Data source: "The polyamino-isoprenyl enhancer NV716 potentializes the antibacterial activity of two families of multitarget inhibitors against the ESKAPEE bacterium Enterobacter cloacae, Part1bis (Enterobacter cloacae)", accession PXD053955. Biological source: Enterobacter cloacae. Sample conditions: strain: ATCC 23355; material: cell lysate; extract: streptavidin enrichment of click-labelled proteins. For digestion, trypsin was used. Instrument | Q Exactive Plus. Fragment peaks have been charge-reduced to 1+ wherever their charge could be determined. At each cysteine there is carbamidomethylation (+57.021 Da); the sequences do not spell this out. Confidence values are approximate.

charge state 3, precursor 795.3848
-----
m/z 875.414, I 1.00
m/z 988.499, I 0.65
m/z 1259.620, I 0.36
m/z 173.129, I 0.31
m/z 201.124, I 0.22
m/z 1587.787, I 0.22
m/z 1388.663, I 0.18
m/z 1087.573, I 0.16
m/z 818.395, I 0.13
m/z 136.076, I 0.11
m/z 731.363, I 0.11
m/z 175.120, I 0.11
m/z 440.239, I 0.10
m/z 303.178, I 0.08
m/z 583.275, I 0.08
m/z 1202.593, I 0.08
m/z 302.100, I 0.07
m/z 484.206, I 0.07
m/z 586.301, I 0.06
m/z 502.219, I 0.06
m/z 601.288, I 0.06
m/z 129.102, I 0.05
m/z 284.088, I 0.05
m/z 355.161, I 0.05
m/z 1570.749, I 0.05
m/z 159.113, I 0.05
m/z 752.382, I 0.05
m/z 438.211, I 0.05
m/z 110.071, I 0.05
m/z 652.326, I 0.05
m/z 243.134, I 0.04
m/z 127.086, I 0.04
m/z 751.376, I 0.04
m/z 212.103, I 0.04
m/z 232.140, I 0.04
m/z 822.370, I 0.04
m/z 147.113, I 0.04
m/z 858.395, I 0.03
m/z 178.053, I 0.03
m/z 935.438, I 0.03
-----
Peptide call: IENRYNGTVNHYFLCDRGR
Confidence in the match: 25%
Fragment ions: 136.08 is imm. Y, 175.12 is y1, 110.07 is imm. H, 243.13 is b2, 232.14 is y2